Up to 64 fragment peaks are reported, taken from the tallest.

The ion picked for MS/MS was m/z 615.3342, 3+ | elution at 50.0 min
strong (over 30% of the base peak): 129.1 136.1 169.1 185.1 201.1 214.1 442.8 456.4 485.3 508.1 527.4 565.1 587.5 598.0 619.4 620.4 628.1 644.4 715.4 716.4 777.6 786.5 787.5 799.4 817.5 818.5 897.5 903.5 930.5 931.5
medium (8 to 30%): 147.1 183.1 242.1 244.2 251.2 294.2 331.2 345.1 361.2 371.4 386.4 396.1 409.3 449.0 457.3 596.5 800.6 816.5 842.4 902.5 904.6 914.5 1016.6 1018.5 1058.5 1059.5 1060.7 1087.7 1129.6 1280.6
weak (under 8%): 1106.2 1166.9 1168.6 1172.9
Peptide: IRDSFPTLQAAGPETKL [confident]
PTMs: none | Calculated mass: 1842.9840 Da | Matched intensity: 38% | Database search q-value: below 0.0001 | From protein: StAR-related lipid transfer protein 8 (Stard8, Q8K031) | Residues: 1003-1019
Peak assignments: 361.2 y3 +TKL | 587.5 y5 +PE | 294.2 y5²⁺ | 644.4 y6 +G | 715.4 y7 +A | 786.5 y8 +A | 914.5 y9 +Q | 565.1 y11²⁺ +TL | 619.4 b5 | 817.5 b7 +PT | 409.3 b7²⁺ | 930.5 b8 +L | 1058.5 b9 +Q | 1129.6 b10 +A | 449.0 y9-H2O²⁺ | 620.4 b5 iso1 | 787.5 y8 iso1 | 818.5 b7 iso1 | 931.5 b8 iso1

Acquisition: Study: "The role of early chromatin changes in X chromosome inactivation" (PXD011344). This sample is of Mus musculus origin. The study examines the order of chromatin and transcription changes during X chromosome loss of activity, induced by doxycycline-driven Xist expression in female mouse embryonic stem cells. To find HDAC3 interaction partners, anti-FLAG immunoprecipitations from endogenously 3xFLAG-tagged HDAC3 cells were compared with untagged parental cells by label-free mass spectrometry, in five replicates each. Experimental condition: strain: TX1072 female embryonic stem cell line or derived clone; material: embryonic stem cell nuclear extract; extract: anti-FLAG immunoprecipitation, on-bead digest. The protease here was trypsin. The measurements used Orbitrap Fusion as the mass spectrometer and HCD for fragmentation. Low-resolution MS/MS; allow 0.5 m/z on fragment masses.